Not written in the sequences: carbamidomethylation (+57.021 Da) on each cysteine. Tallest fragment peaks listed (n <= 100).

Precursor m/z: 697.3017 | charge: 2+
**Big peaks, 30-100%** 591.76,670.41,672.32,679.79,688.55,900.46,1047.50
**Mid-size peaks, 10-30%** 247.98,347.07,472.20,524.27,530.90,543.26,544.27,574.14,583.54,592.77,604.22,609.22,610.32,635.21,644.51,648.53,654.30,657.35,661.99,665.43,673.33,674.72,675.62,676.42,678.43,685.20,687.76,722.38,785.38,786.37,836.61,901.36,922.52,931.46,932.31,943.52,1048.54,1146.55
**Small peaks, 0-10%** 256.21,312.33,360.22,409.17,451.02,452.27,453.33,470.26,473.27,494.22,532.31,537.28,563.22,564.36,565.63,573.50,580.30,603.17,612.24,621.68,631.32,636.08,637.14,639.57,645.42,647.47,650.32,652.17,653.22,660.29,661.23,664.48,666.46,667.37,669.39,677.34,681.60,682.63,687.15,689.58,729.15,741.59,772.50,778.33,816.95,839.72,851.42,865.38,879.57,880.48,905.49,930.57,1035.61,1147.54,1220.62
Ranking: {"SCVFDIEACHR": 0.99}
Modified residues: only the fixed ones
Elemental formula: C57H88N18O19S2
Cleavages seen: 8 of 10
Source protein: PDZ domain-containing protein 8 (Pdzd8, B9EJ80)
Position in protein: 692-702
Organism: Mus musculus
Observed mass: 1392.589 Da
Order taken from the database: S1-C2, H10-R11
Assignments:
312.33 y2 +HR
472.20 y3 +C
543.26 y4 +A
672.32 y5 +E
785.38 y6 +I
900.46 y7 +D
1047.50 y8 +F
524.27 y8++
1146.55 y9 +V
247.98 b2 +SC
347.07 b3 +V
494.22 b4 +F
609.22 b5 +D
722.38 b6 +I
851.42 b7 +E
922.52 b8 +A
688.55 precursor-H2O++
473.27 y3 M+1
673.33 y5 M+1
786.37 y6 M+1
901.36 y7 M+1
1048.54 y8 M+1
1147.54 y9 M+1

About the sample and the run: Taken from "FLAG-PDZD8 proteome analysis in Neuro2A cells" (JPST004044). Source organism: Mus musculus. FLAG immunopurification from whole cell extracts, SDS-PAGE with silver staining, shotgun LC-MS/MS on an LTQ Orbitrap. Sample details: strain: Neuro2A; material: cells; extract: FLAG immunoprecipitate. Protein digestion was performed with trypsin. The spectra were recorded on LTQ Orbitrap. The fragment scans are low resolution (about ±0.5 m/z).